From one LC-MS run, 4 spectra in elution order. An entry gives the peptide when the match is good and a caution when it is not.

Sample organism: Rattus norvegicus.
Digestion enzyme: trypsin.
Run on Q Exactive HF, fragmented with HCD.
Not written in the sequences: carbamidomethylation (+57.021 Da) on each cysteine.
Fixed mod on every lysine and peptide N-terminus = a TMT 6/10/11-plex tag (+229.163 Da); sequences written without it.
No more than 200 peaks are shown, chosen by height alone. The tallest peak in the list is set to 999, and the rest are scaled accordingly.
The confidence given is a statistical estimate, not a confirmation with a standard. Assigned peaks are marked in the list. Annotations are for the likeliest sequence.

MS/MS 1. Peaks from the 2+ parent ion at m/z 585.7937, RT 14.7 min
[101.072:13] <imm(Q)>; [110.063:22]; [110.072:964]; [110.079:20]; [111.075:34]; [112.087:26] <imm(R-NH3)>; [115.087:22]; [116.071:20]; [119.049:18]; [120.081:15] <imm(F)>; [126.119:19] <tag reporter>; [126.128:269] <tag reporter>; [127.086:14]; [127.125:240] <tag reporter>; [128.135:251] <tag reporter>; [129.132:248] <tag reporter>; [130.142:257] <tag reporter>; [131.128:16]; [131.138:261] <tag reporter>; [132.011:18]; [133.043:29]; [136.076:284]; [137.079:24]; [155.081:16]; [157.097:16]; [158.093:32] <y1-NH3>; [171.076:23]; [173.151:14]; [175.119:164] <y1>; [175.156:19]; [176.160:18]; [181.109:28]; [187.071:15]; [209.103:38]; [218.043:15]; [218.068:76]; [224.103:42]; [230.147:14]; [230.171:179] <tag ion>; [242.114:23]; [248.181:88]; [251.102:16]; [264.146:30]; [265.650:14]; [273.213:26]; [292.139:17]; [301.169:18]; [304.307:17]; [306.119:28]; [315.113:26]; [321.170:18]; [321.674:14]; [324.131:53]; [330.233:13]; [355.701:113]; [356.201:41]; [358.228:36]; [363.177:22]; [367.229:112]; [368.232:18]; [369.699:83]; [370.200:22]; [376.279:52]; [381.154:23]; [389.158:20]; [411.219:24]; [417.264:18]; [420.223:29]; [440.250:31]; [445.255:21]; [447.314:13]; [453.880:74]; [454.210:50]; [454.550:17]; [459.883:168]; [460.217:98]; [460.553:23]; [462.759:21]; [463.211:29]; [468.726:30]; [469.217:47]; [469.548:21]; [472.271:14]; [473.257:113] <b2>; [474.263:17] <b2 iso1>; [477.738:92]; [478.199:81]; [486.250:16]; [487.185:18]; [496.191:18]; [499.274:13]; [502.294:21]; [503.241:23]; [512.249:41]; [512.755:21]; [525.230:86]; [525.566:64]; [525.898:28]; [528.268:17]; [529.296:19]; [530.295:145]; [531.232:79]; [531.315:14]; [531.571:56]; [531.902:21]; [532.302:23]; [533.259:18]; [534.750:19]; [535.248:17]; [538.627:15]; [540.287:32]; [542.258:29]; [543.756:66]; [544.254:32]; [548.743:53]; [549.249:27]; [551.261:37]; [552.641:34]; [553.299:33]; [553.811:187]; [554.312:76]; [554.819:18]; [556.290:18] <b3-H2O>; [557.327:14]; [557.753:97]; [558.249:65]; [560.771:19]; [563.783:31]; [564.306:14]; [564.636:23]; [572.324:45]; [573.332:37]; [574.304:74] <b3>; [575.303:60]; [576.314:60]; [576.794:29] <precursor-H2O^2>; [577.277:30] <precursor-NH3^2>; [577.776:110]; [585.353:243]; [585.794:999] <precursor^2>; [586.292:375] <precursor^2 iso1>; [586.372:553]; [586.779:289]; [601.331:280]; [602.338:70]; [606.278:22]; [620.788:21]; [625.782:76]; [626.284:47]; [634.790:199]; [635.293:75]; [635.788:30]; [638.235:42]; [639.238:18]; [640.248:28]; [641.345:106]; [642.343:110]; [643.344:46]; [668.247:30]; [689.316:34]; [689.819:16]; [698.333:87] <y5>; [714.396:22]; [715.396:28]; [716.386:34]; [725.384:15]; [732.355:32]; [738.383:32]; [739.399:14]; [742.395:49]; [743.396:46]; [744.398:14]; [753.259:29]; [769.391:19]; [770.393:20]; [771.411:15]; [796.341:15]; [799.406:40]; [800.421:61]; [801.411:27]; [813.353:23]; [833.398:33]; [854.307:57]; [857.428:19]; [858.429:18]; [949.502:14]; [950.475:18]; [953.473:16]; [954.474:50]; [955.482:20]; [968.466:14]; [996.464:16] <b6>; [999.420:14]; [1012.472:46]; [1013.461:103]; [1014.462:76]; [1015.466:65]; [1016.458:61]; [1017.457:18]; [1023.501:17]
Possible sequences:
1. DQTQM[+15.9949]FR (outside chance)
Neutral mass: 1169.573 Da

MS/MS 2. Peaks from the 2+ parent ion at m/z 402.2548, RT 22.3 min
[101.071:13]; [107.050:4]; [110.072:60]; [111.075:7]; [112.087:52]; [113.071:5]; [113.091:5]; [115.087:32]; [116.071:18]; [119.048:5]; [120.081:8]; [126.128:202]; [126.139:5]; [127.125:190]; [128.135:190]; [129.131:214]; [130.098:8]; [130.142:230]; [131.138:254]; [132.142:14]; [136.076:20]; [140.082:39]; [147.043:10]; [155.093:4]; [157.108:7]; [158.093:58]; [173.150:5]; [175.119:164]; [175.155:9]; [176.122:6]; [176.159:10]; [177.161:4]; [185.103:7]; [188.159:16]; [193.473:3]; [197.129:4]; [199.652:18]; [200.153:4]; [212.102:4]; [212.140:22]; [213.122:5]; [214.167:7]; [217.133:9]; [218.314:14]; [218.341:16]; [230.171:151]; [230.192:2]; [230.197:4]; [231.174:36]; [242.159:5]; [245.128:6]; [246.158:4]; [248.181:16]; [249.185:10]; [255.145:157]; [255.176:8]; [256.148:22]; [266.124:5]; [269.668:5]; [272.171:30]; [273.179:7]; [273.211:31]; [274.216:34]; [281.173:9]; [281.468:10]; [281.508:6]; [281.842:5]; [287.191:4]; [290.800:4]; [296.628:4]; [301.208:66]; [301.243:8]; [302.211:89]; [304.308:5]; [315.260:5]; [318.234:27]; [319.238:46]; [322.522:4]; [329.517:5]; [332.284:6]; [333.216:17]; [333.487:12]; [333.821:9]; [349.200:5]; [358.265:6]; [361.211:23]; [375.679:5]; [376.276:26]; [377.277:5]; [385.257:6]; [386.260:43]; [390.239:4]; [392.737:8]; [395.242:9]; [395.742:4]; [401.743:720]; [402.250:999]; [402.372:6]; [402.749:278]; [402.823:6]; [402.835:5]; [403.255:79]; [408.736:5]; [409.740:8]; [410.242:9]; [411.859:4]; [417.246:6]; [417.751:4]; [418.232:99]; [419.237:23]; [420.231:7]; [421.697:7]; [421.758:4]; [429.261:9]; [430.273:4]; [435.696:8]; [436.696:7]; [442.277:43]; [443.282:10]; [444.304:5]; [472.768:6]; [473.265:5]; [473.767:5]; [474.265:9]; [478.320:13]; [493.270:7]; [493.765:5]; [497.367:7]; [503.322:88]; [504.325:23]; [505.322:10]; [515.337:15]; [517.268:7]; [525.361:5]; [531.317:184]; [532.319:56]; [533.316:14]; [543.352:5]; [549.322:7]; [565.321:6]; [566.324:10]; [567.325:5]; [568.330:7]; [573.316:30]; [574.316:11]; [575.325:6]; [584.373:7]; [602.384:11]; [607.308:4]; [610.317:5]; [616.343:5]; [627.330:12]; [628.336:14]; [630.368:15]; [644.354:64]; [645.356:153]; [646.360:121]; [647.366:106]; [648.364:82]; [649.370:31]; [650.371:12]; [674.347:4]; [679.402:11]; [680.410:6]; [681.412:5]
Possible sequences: no reliable match
Neutral mass: 802.495 Da

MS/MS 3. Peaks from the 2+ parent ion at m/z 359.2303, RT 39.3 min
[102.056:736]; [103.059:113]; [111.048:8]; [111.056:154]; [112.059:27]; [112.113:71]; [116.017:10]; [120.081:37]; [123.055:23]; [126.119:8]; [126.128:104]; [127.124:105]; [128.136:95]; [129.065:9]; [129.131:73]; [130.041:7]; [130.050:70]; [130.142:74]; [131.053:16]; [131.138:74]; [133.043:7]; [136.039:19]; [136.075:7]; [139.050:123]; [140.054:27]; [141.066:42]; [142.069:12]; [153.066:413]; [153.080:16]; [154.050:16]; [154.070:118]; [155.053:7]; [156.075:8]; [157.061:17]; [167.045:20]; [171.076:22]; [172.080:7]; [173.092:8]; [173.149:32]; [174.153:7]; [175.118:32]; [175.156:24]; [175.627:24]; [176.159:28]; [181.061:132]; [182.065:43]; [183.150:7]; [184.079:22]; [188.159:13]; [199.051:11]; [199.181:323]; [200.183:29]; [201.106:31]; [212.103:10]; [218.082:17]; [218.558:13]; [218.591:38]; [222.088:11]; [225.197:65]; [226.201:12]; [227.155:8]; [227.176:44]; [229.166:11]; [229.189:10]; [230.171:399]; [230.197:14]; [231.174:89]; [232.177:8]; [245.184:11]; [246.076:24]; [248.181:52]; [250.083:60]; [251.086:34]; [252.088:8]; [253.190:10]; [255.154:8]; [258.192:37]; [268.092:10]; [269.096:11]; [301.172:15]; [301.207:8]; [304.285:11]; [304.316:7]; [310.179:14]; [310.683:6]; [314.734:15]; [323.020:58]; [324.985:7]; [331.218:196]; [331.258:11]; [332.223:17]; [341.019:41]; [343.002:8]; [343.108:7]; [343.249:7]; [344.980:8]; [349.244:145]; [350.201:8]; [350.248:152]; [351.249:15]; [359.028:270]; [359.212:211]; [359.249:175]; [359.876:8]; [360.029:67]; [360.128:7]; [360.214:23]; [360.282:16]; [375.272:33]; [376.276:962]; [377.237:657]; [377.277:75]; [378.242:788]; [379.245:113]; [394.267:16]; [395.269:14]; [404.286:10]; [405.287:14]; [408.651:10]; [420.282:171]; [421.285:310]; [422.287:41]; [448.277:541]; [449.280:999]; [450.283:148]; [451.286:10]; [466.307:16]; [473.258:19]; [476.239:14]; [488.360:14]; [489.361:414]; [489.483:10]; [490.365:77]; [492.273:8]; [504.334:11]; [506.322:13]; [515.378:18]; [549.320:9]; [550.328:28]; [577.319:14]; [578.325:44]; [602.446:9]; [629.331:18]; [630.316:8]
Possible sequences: no reliable match
Neutral mass: 716.446 Da

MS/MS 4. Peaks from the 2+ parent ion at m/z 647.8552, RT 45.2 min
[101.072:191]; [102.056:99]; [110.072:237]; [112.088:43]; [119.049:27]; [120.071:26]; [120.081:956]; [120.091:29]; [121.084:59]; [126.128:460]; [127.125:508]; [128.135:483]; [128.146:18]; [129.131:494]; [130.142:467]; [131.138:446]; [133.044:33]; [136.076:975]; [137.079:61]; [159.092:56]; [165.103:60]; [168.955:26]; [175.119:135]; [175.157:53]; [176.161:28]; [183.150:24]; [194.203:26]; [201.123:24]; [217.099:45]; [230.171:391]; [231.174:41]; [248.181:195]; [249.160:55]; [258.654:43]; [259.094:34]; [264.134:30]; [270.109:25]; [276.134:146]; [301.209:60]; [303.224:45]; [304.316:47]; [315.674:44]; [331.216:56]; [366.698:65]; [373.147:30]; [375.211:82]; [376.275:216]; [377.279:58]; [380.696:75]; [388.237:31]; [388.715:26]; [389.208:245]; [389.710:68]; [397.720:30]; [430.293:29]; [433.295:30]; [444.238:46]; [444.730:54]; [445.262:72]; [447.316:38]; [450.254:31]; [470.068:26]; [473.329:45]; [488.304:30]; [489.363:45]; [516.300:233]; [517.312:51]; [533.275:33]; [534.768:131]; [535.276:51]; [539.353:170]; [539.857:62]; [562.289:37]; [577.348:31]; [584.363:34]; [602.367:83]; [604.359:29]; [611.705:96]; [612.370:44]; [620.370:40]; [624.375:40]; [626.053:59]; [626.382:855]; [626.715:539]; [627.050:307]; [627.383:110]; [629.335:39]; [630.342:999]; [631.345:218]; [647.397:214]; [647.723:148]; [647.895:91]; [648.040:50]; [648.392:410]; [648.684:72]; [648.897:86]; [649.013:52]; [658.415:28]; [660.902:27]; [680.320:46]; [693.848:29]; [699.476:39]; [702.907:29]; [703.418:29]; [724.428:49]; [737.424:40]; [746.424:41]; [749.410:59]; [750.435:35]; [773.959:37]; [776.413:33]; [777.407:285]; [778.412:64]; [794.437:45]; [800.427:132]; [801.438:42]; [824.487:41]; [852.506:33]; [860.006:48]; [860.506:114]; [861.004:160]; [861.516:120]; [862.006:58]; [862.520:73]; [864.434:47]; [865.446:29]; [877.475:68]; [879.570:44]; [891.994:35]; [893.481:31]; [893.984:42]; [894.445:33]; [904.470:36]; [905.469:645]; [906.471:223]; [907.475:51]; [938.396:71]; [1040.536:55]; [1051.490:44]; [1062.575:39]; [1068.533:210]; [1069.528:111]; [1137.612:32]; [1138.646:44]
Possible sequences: none found
Neutral mass: 1293.696 Da